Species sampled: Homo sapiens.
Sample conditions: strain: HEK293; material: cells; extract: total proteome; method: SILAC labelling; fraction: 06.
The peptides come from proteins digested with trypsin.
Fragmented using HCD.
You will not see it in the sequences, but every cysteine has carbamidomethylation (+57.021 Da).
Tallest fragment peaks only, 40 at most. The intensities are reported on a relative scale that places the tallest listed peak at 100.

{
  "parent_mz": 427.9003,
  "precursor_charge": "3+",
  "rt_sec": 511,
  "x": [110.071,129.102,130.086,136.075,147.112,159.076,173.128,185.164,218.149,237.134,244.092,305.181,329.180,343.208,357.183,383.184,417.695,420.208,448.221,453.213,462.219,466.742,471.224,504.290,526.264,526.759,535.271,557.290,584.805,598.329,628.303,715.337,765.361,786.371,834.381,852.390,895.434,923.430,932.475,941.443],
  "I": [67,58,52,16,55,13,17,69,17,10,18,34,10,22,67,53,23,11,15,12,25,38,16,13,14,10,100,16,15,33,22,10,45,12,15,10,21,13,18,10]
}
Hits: {"LVHGREGLDSAK": "99%"}
Mods: none | Elemental formula: C54H92N18O18 | Theoretical neutral mass: 1280.6837 Da | Error: -3.6 ppm | Matched intensity: 59% | Bond coverage: 7 of 11 | Order taken from the database: G4-L8
Marked peaks: y1 (147.112), y2 (218.149), y3 (305.181), y4 (420.208), y9 (932.475), y9^2 (466.742), y10^2 (535.271), y10^3 (357.183), y11^2 (584.805), y1-18 (129.102), y1-17 (130.086), y10-18^2 (526.264), y10-17^2 (526.759), a2 (185.164), internal SA (159.076), internal VH (237.134), Imm-H (110.071)